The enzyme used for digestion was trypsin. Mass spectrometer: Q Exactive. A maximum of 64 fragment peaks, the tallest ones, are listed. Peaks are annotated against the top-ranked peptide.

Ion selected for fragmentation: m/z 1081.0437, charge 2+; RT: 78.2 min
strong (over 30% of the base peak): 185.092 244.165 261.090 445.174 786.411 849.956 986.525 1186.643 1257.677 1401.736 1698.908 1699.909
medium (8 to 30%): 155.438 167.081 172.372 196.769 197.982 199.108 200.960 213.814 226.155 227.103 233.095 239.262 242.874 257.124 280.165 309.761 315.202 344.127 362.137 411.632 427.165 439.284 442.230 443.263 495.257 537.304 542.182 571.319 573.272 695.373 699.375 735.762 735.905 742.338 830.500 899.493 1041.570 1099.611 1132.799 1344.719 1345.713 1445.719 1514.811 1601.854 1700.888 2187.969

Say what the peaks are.
  244.17 y2
  315.20 y3
  443.26 y4
  571.32 y5
  699.38 y6
  786.41 y7
  899.49 y8
  986.53 y9
  1099.61 y10
  1186.64 y11
  1257.68 y12
  1344.72 y13
  1401.74 y14
  1514.81 y15
  1601.85 y16
  1698.91 y17
  849.96 y17++
  261.09 b2
  362.14 b3
  226.16 y2-H2O
  344.13 b3-H2O
  445.17 b4-H2O
  742.34 b7-H2O
  233.10 a2
  167.08 internal PS-H2O
  185.09 internal PS
  199.11 internal TP
  257.12 internal QQ
  442.23 internal PSLGS
  1345.71 y13 M+1
  1699.91 y17 M+1

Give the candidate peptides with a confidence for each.
METTPSLGSASISISQQQAPK
Chance of being right: 0.99

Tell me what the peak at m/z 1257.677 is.
The peak at m/z 1257.677 belongs to y12, i.e. the last 12 residues (ASISISQQQAPK), charge 1+.

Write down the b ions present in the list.
b2 and b3.

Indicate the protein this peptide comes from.
LIM domain containing preferred translocation partner in lipoma (lpp, A0A8C4HKB3), residues 18 to 38.